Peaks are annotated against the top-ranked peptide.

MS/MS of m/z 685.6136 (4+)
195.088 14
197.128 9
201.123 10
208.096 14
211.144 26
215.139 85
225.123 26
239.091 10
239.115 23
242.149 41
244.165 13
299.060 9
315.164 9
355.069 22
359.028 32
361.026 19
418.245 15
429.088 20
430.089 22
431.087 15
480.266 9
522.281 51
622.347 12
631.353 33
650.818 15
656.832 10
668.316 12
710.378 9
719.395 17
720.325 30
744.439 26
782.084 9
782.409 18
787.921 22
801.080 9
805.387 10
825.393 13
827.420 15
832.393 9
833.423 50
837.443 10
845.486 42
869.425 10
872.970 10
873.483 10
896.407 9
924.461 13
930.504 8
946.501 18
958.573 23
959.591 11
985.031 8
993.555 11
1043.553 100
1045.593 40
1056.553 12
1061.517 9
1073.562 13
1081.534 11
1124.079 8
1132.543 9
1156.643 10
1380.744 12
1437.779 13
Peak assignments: b2-NH3 at 225.123; b2 at 242.149; y5 at 631.353; y13-H2O++ at 710.378; y13++ at 719.395; y6 at 744.439; y21+++ at 782.084; y14++ at 787.921; y22+++ at 801.080; y23+++ at 833.423; y15++ at 837.443; y7 at 845.486; y16++ at 872.970; y8 at 958.573; y18-NH3++ at 985.031; y18++ at 993.555; y9 at 1045.593; y19++ at 1073.562; y20++ at 1124.079; y12 at 1380.744; y13 at 1437.779
Putative peptide: LQPGPTC[+57.0215]QLAVHGPTHSLTLSQLQR
P(correct): 99%
Close rivals: none
Modified residues: carbamidomethylation on C7; Molecular formula: C118H195N37O36S; Calculated mass: 2738.4286 Da; Intensity explained: 35%; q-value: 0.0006; Measured neutral mass: 2738.425 Da

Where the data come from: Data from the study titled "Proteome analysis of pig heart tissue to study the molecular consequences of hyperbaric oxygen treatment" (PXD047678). The sample was sourced from Sus scrofa domesticus. Experimental condition: material: heart tissue (left ventricle); treatment: control (normobaric ventilation); extract: Triton X-100 soluble supernatant. Enzyme: trypsin. Acquisition: HCD on Q Exactive.